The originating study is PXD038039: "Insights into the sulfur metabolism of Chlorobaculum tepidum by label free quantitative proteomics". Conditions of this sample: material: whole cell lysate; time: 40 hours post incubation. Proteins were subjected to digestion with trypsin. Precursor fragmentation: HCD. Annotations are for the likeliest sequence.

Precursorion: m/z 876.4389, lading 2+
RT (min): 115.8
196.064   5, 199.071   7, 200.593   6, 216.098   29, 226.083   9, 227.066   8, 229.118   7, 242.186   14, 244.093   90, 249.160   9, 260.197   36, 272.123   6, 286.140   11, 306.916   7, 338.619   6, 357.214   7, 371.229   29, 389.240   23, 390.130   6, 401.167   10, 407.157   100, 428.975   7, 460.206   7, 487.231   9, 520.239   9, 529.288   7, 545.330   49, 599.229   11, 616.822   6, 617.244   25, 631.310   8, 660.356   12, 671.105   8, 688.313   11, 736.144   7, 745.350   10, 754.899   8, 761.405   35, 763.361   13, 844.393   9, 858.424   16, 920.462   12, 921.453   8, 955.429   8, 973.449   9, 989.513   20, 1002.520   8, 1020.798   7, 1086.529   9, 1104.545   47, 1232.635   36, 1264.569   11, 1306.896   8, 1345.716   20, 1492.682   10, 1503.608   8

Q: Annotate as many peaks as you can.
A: 260.20 y2; 389.24 y3; 545.33 y5; 660.36 y6; 761.41 y7; 989.51 y9; 1104.55 y10; 1232.64 y11; 616.82 y11²⁺; 1345.72 y12; 754.90 y13²⁺; 244.09 b2; 407.16 b3; 520.24 b4; 763.36 b6; 1264.57 b11; 1492.68 b13; 242.19 y2-H2O; 371.23 y3-H2O; 1086.53 y10-H2O; 226.08 b2-H2O; 227.07 b2-NH3; 390.13 b3-NH3; 631.31 b5-NH3; 745.35 b6-H2O; 487.23 b8-H2O²⁺; 216.10 a2; 229.12 internal-DL; 272.12 internal-DGV; 286.14 internal-GVE; 357.21 internal-LKD; 401.17 internal-DGVE

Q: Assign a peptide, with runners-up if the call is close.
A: NEYLKDLDTDGVEIK
Estimated confidence: 99%

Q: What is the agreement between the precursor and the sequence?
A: Theory gives m/z 876.4385; the error is then +0.4 ppm.

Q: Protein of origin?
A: Isocitrate dehydrogenase [NADP] (icd, Q8KFH5), residues 504 to 518.

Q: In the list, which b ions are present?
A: b2, b3, b4, b6, b11 and b13.